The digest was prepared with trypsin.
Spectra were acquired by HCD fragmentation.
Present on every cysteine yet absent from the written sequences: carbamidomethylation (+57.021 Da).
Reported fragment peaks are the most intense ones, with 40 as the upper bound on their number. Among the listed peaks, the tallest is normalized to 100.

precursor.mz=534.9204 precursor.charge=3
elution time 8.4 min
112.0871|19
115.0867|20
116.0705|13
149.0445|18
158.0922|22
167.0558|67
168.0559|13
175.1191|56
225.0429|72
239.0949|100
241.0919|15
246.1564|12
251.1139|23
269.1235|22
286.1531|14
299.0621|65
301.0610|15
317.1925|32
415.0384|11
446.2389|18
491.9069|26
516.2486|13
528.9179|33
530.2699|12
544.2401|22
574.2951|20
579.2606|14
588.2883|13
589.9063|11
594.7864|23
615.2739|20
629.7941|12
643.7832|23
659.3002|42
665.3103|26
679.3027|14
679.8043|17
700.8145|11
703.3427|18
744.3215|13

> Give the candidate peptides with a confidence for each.
1. EREEAEREQEAAR	99%

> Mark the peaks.
imm(R-NH3) at 112.09 | y1-NH3 at 158.09 | y1 at 175.12 | y2 at 246.16 | b2-NH3 at 269.12 | b2 at 286.15 | y3 at 317.19 | y4 at 446.24 | y12^3+ at 491.91 | p-H2O^3+ at 528.92 | y9^2+ at 530.27 | b4 at 544.24 | y5 at 574.30 | b9^2+ at 579.26 | y10^2+ at 594.79 | b5 at 615.27 | b10^2+ at 643.78 | y11^2+ at 659.30 | b11^2+ at 679.30 | b11^2+ 13C at 679.80 | y6 at 703.34 | b6 at 744.32